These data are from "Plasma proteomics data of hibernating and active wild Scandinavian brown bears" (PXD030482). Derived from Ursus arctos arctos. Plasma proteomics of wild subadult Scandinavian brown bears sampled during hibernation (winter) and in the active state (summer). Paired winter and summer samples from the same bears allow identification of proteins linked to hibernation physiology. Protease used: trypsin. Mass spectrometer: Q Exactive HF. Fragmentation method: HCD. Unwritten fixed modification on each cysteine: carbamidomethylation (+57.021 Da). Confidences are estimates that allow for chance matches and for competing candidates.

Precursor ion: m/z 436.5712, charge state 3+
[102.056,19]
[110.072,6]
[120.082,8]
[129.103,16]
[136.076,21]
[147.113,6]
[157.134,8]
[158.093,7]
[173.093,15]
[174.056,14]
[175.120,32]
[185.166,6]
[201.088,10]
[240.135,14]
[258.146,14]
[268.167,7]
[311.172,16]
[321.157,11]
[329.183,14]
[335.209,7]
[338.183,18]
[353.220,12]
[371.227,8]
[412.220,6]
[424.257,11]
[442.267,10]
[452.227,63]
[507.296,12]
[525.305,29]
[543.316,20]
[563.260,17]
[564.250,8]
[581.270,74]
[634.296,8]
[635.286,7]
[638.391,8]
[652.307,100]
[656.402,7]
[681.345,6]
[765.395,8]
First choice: EKLTALAENYR
Confidence: 95%
Modified residues: none
Precursor mass error: +2.8 ppm
Share of listed intensity explained: 76%
Protein match: Apolipoprotein B (APOB, A0A452SJS0)
Precursor neutral mass: 1306.692 Da
Order taken from the database: E1-K2, T4-A5
Peak identities: 102.056 (a1), 136.076 (Y immonium), 158.093 (y1-NH3), 173.093 (TA internal), 175.120 (y1), 201.088 (AE internal), 240.135 (b2-H2O), 258.146 (b2), 321.157 (y2-NH3), 338.183 (y2), 353.220 (b3-H2O), 371.227 (b3), 452.227 (y3), 525.305 (b5-H2O), 543.316 (b5), 563.260 (y4-H2O), 581.270 (y4), 634.296 (y5-H2O), 635.286 (y5-NH3), 638.391 (b6-H2O), 652.307 (y5), 656.402 (b6), 765.395 (y6)